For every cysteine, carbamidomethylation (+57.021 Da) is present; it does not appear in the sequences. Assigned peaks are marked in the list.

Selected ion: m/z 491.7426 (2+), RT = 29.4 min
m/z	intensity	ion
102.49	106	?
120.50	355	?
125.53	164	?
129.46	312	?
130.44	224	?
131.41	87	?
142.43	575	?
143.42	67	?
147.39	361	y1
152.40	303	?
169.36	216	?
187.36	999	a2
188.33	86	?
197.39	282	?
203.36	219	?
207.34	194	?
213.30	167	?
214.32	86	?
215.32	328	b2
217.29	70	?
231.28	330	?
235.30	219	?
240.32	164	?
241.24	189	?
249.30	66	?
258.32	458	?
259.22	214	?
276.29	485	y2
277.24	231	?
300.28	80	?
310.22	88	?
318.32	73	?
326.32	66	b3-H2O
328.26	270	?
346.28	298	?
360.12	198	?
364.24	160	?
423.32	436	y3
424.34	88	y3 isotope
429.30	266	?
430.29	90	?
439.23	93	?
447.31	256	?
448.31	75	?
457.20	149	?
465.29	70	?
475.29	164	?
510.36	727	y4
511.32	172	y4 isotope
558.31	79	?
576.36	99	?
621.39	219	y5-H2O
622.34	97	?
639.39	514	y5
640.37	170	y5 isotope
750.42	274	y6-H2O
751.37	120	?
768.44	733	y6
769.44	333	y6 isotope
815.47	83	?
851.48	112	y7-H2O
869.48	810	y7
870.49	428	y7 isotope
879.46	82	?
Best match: LTEESFEK
Estimated probability: 0.99
Modifications: none
Elemental formula: C43H67N9O17
Calculated monoisotopic mass: 981.4655 Da
Error: +5.2 ppm
Explained intensity: 47%
Backbone bonds with an ion: 7 of 7
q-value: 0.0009
Species: Trypanosoma brucei
Measured neutral mass: 981.471 Da
Order not shown by the fragments: none

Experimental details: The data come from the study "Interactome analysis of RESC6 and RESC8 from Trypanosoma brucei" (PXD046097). Organism(s): Trypanosoma brucei. Sample conditions: strain: procyclic form 29-13; material: mitochondrial extract; extract: streptavidin pulldown of biotinylated proteins; genotype: RESC8-TurboID, RESC14 RNAi. Proteolysis: trypsin. For these measurements the instrument was Orbitrap Fusion Lumos and fragmentation was done by HCD. Fragments were measured at unit resolution, so match them within 0.5 m/z.